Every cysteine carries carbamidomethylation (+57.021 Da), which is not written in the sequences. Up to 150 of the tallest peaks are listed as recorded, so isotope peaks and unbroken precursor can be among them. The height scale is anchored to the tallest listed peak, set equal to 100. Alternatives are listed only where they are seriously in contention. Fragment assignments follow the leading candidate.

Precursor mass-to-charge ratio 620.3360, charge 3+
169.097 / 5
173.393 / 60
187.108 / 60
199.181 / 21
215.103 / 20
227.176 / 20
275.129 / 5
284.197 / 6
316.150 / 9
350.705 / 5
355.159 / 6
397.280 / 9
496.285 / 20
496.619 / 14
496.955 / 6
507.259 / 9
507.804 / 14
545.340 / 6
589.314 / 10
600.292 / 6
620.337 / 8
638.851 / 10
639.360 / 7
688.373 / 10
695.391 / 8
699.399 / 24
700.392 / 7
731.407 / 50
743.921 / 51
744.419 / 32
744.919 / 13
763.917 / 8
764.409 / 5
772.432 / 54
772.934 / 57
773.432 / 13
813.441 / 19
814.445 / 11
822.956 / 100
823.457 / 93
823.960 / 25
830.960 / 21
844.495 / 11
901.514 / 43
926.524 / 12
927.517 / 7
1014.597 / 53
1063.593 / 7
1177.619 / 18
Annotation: 187.108 a2 | 215.103 b2 | 316.150 b3 | 355.159 b4-H2O | 589.314 y9++ | 620.337 precursor+++ | 638.851 y10++ | 695.391 y11++ | 699.399 y5 | 743.921 y12++ | 744.419 y12++ isotope | 744.919 y12++ 2nd isotope | 763.917 y13-NH3++ | 772.432 y13++ | 772.934 y13++ isotope | 773.432 y13++ 2nd isotope | 813.441 y6 | 814.445 y6 isotope | 822.956 y14++ | 823.457 y14++ isotope | 823.960 y14++ 2nd isotope | 926.524 y7 | 1063.593 y8 | 1177.619 y9
Candidate: DVTGPLVNHLNPLQWR (0.99)
Formula: C84H131N25O23
Monoisotopic mass: 1857.9850 Da
Error: +0.6 ppm
Share of listed intensity explained: 61%
Bonds covered: 10 of 15
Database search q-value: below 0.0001
Source protein: Bacterial membrane protein YfhO (FEAC_03120, A0A0D8FXK0)
Organism: Ferrimicrobium acidiphilum
Precursor neutral mass: 1857.986 Da
Specificity: one end was not made by the enzyme
Order not fixed by the main ion series: D1-V2, P12-R16

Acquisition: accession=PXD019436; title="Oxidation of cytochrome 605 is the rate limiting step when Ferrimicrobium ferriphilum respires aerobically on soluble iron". Species sampled: Ferrimicrobium acidiphilum DSM 19497. The sample: run type: fraction series; strain: DSM 19497; material: cells; fraction: basic reverse phase fraction 04. Cleavage enzyme: trypsin. Spectra were recorded on Orbitrap Fusion using HCD fragmentation.